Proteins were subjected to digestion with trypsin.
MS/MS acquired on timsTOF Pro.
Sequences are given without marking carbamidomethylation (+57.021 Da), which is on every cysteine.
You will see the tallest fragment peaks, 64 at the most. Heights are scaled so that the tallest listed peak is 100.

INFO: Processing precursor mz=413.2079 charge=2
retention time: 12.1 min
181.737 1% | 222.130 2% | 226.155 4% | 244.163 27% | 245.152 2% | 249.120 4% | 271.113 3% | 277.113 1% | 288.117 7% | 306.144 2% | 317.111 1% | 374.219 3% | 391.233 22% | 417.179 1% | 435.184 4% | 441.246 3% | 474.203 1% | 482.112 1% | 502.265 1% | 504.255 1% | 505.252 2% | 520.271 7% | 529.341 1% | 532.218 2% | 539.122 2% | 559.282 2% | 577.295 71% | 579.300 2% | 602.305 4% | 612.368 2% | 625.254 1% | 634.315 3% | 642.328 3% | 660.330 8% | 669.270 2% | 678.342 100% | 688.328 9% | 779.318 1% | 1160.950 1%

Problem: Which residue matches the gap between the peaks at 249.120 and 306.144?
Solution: The difference is 57.024, which corresponds to glycine (G), residue mass 57.021.

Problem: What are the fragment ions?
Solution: 244.163 y2, 391.233 y3, 520.271 y4, 577.295 y5, 678.342 y6, 249.120 b2, 306.144 b3, 435.184 b4, 226.155 y2-H2O, 502.265 y4-H2O, 559.282 y5-H2O, 660.330 y6-H2O, 417.179 b4-H2O, 288.117 internal TGE

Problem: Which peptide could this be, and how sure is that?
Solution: FTGEFPK - 0.99

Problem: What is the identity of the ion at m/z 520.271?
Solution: Assignment for m/z 520.271: y4, i.e. the last 4 residues (EFPK), charge 1+.